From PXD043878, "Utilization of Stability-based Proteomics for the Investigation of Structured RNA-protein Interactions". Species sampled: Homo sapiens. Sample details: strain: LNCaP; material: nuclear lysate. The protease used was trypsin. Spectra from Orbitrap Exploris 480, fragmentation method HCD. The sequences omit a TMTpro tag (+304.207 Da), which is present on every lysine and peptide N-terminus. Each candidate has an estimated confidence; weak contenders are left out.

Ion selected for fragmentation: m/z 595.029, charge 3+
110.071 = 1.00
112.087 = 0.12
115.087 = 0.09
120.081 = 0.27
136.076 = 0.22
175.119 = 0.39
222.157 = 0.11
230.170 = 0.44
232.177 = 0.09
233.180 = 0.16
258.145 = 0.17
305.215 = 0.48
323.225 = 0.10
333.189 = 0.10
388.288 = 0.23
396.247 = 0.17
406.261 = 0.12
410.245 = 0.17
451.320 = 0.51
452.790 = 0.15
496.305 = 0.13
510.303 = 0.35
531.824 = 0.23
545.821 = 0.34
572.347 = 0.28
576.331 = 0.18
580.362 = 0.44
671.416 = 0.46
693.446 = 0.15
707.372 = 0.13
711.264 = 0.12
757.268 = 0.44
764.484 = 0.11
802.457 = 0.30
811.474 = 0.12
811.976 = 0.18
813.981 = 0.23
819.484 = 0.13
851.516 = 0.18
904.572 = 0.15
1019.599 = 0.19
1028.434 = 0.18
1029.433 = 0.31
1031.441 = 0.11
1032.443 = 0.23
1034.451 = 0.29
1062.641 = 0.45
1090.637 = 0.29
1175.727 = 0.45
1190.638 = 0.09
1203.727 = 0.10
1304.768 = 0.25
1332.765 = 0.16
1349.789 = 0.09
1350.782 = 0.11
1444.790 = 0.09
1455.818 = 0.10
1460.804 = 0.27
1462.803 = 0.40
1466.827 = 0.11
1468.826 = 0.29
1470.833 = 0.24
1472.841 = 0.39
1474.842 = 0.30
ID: GRAVMISAIEK - 0.99
Modifications: only the fixed ones
Chemical formula: C66[13C]14H141N17[15N]4O21S
Theoretical neutral mass: 1782.0683 Da
Protein: Splicing factor 3B subunit 3 (SF3B3, Q15393)
Organism: Homo sapiens
Residues whose order the peaks leave open: G1-M5
Peak labels: 112.087 (imm. R-NH3) | 305.215 (intact tag) | 410.245 (b5²⁺) | 451.320 (y1) | 510.303 (b7²⁺) | 545.821 (b8²⁺) | 572.347 (b3-NH3) | 580.362 (y2) | 671.416 (b4-NH3) | 693.446 (y3) | 764.484 (y4) | 802.457 (b5-NH3) | 819.484 (b5) | 851.516 (y5) | 1019.599 (b7) | 1062.641 (a8) | 1090.637 (b8) | 1175.727 (a9) | 1203.727 (b9) | 1304.768 (a10) | 1332.765 (b10)